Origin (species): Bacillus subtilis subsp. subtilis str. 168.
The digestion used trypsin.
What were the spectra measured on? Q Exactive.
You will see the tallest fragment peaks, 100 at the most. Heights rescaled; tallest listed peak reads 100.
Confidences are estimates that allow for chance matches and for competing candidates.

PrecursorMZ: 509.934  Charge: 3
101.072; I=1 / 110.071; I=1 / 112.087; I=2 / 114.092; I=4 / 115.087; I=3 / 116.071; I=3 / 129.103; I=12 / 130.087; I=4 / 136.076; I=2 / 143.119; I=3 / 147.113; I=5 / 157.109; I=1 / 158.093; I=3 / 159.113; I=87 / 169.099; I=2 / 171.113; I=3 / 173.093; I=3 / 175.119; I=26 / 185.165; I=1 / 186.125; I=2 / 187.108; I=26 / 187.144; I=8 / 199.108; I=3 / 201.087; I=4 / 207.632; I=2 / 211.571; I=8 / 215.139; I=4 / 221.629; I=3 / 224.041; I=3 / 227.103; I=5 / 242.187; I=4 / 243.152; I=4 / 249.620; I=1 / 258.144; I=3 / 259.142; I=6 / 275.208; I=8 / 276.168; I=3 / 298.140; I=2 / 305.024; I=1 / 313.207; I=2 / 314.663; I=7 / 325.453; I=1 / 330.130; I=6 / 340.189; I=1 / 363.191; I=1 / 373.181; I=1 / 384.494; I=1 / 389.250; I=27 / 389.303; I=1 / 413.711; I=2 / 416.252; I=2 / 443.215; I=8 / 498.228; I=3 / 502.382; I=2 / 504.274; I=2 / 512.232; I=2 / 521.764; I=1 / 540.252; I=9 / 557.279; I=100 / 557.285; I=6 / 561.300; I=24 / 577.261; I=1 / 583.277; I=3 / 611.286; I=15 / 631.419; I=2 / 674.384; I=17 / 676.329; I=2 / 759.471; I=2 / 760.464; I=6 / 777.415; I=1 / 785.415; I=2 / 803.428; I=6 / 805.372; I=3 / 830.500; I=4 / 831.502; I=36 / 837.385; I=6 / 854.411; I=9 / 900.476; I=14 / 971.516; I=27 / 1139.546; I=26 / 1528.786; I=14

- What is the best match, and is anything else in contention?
  - RREDAPEIGDITR (high)

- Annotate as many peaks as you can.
  R-NH3 immonium at 112.09, internal IG-CO at 143.12, b2^2 at 157.11, y1-NH3 at 158.09, internal AP at 169.10, internal IG at 171.11, y1 at 175.12, y3-H2O^2 at 186.13, internal IT-CO at 187.14, internal PE-CO at 199.11, internal IT at 215.14, b3^2 at 221.63, internal PE at 227.10, y2-NH3 at 259.14, y2 at 276.17, internal APE at 298.14, b2 at 313.21, b5^2 at 314.66, internal PEI at 340.19, b6^2 at 363.19, y3 at 389.25, y4 at 504.27, internal PEIGD at 512.23, b4-NH3 at 540.25, b4 at 557.28, y5 at 561.30, b5-NH3 at 611.29, y6 at 674.38, y7-H2O at 785.42, y7 at 803.43, b7-NH3 at 837.39, b7 at 854.41, y8 at 900.48, y9 at 971.52, b10 at 1139.55

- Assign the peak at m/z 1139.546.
  It is b10 at m/z 1139.546: the first 10 residues (RREDAPEIGD), charge 1+.